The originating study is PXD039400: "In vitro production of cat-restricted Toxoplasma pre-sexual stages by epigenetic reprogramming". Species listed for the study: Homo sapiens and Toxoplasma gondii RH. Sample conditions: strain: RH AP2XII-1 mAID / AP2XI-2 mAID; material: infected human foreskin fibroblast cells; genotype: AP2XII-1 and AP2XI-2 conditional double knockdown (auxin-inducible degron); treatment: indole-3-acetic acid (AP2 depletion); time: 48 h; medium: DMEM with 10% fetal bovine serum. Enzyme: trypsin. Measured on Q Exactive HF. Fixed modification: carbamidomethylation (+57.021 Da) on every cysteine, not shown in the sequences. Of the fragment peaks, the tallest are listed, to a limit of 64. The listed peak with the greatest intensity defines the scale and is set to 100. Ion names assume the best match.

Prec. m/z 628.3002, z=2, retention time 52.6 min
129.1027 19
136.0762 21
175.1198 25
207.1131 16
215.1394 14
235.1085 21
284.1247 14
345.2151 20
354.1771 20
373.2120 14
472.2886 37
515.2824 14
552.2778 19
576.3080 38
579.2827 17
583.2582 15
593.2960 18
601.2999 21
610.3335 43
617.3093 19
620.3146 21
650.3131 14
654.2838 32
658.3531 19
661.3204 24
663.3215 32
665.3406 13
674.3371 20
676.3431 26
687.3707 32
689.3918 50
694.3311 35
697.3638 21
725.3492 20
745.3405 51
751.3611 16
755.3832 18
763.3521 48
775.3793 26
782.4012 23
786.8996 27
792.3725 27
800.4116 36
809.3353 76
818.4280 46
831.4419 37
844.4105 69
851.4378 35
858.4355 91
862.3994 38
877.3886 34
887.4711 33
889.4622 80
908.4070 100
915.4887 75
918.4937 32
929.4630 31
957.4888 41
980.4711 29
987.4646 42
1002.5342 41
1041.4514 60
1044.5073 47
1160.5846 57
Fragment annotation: 345.2151 is y3, 579.2827 is y5, 809.3353 is y7, 908.4070 is y8, 235.1085 is b2, 129.1027 is y1-18, 515.2824 is y5-64, 745.3405 is y7-64, 844.4105 is y8-64, 957.4888 is y9-64, 207.1131 is a2, 136.0762 is Y immonium
Candidates:
- YAIVDDM(ox)SPTK | fairly confident, 90%
Elemental formula: C54H86N12O20S
Calculated mass: 1254.5802 Da
Precursor error: +4.5 ppm
Explained intensity: 22%
Cleavages seen: 5 of 10
Measured neutral mass: 1254.586 Da
Stretches of unproven order: Y1-A2, M7-S8, P9-K11